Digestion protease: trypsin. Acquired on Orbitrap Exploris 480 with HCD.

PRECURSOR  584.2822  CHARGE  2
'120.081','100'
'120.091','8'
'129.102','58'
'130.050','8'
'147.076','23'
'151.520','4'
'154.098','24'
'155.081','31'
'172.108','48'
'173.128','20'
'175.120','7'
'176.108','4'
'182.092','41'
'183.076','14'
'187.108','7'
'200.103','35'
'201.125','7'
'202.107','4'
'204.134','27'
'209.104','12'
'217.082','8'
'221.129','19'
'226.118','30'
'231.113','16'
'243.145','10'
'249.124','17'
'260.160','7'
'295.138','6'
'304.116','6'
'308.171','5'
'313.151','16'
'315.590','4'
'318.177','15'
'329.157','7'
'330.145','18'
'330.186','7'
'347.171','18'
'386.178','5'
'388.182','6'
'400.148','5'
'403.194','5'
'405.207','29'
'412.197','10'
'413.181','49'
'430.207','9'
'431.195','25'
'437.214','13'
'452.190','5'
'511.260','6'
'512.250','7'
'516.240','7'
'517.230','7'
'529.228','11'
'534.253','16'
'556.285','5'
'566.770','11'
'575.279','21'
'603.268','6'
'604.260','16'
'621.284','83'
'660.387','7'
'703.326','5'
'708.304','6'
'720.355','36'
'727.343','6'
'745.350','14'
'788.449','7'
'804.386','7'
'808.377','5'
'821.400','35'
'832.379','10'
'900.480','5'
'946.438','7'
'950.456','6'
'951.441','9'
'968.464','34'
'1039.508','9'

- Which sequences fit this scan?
  QAFTVSESNKG
ID confidence: high, 90%

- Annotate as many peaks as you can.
  204.13 → y2
318.18 → y3
405.21 → y4
534.25 → y5
621.28 → y6
720.36 → y7
821.40 → y8
968.46 → y9
1039.51 → y10
200.10 → b2
347.17 → b3
187.11 → y2-NH3
388.18 → y4-NH3
516.24 → y5-H2O
517.23 → y5-NH3
603.27 → y6-H2O
604.26 → y6-NH3
703.33 → y7-NH3
950.46 → y9-H2O
951.44 → y9-NH3
182.09 → b2-H2O
183.08 → b2-NH3
329.16 → b3-H2O
330.15 → b3-NH3
430.21 → b4-H2O
431.20 → b4-NH3
745.35 → b7-H2O
832.38 → b8-H2O
172.11 → a2
575.28 → prec-H2O^2
173.13 → int. TV-CO
201.13 → int. TV
217.08 → int. SE
221.13 → int. FT-CO
231.11 → int. FT-H2O
243.15 → int. NK
249.12 → int. FT
304.12 → int. SES
120.08 → Imm-F

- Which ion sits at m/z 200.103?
  The signal at m/z 200.103 corresponds to b2, namely the first 2 residues (QA), charge 1+.

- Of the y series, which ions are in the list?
  y2, y3, y4, y5, y6, y7, y8, y9 and y10.

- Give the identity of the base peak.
  It is Imm-F at m/z 120.081: the immonium ion of phenylalanine.